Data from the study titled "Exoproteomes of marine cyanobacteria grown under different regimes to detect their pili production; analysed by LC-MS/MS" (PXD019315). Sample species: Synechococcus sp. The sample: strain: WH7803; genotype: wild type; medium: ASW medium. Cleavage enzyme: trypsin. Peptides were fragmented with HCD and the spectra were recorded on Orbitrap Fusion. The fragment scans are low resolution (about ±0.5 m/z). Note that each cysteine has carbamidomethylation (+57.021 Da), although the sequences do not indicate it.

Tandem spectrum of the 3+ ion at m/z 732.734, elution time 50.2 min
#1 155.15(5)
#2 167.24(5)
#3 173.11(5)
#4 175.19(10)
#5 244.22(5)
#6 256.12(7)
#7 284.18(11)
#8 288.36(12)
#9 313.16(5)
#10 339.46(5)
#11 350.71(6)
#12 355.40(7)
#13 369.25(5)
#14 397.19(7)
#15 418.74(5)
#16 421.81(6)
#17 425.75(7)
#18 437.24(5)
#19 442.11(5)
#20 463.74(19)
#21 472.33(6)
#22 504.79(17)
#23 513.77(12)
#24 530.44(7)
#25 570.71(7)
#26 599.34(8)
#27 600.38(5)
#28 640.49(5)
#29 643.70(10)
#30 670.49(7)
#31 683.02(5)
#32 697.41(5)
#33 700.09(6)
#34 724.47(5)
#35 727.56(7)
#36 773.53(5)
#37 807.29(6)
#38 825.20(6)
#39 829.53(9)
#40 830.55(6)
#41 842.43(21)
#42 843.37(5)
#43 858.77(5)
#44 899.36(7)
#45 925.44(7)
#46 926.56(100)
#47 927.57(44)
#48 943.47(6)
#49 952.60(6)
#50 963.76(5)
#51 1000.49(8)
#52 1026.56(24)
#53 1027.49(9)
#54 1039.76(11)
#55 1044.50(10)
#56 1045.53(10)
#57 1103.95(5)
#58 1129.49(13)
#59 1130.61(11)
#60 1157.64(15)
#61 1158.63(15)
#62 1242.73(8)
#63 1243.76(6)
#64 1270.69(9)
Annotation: [(926.56, "y(8)"), (927.57, "y(8) M+1"), (1026.56, "b(10)-H2O"), (842.43, "b(8)"), (1157.64, "b(11)"), (288.36, "y(2)"), (513.77, "b(10)-H2O^2"), (1039.76, "y(9)"), (1044.50, "b(10)"), (175.19, "y(1)"), (829.53, "y(7)"), (1270.69, "b(12)"), (1027.49, "b(10)-H2O M+1"), (599.34, "b(5)"), (1242.73, "a(12)"), (530.44, "y(4)"), (355.40, "b(3)"), (727.56, "b(7)"), (925.44, "b(9)-H2O"), (670.49, "b(6)"), (256.12, "b(2)"), (472.33, "b(9)^2"), (830.55, "y(7) M+1"), (421.81, "b(8)^2"), (943.47, "b(9)"), (843.37, "b(8) M+1")]
Candidate: VRVEDAGDTTLLPGELIELR
Conf.: 99%
PTMs: none
Share of listed intensity explained: 58%
Backbone bonds with an ion: 14 of 19
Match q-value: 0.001
From protein: DNA-directed RNA polymerase subunit beta' (rpoC2, A0A2P7EFK8)
Neutral mass: 2195.180 Da
Order taken from the database: V1-R2, E4-D5, G14-L16, I17-E18